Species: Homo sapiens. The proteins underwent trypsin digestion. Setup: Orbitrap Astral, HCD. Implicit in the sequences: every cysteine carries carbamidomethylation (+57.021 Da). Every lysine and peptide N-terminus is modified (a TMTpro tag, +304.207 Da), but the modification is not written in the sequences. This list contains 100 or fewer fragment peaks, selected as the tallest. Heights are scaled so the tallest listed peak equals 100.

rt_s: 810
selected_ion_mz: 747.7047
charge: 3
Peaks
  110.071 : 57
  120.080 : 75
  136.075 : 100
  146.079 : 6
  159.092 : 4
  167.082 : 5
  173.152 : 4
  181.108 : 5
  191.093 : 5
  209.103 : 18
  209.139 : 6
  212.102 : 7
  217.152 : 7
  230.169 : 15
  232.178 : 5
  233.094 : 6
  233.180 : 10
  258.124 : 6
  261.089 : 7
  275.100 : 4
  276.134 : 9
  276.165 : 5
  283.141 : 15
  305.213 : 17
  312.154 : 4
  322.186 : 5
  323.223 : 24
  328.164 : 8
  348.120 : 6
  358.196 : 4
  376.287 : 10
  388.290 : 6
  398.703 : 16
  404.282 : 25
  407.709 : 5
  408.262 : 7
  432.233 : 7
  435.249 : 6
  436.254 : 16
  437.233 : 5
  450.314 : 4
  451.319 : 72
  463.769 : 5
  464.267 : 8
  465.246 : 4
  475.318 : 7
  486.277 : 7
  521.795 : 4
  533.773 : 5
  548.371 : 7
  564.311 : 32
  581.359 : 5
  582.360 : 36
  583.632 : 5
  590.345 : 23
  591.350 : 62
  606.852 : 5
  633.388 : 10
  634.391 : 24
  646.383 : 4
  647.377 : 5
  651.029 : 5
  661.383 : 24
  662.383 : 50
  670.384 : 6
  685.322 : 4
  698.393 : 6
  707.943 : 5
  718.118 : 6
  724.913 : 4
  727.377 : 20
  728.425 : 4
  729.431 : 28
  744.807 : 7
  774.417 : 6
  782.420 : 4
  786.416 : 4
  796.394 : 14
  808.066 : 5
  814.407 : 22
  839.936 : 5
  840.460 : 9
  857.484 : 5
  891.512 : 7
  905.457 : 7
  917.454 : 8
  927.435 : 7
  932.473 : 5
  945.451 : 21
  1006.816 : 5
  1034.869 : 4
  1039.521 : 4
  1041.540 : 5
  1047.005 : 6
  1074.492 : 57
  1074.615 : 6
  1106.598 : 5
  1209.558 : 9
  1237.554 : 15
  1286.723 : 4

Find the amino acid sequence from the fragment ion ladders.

For precursor m/z 747.7047 and charge 3+: neutral mass 2240.092 Da.

y series, C-terminal residue first, counted from water plus a proton (19.018):
y1 451.319: +432.301 = K(+304.21)
y2 582.360: +131.041 = M
y3 729.431: +147.071 = F
y4 857.484: +128.053 = Q
MH+ minus the last y ion: 1383.62 = an open gap

The b series goes from the N-terminus, and its starting value is a proton (1.007):
b1 436.254: +435.247 = M with the terminal +304.21
b2 564.311: +128.057 = Q
b3 727.377: +163.066 = Y
b4 814.407: +87.030 = S
b5 945.451: +131.044 = M
b6 1074.492: +129.041 = E
b7 1237.554: +163.062 = Y

b 1237.554 plus y 857.484 differs from the neutral mass plus two protons by 147.07 = F

Peptide: MQYSMEYFQFMK | calculated mass: 2240.097 Da.

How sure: near certain
Fragment annotation:
  451.32 y1 +K
  582.36 y2 +M
  729.43 y3 +F
  857.48 y4 +Q
  436.25 b1 +M
  564.31 b2 +Q
  727.38 b3 +Y
  814.41 b4 +S
  945.45 b5 +M
  1074.49 b6 +E
  1237.55 b7 +Y
  840.46 y4-NH3
  796.39 b4-H2O
  927.44 b5-H2O
  408.26 a1
  786.42 a4
  917.45 a5
  1209.56 a7
  233.09 internal ME-CO
  261.09 internal ME
  276.13 internal FQ
  348.12 internal SME
  120.08 Imm-F
  136.08 Imm-Y
  305.21 intact tag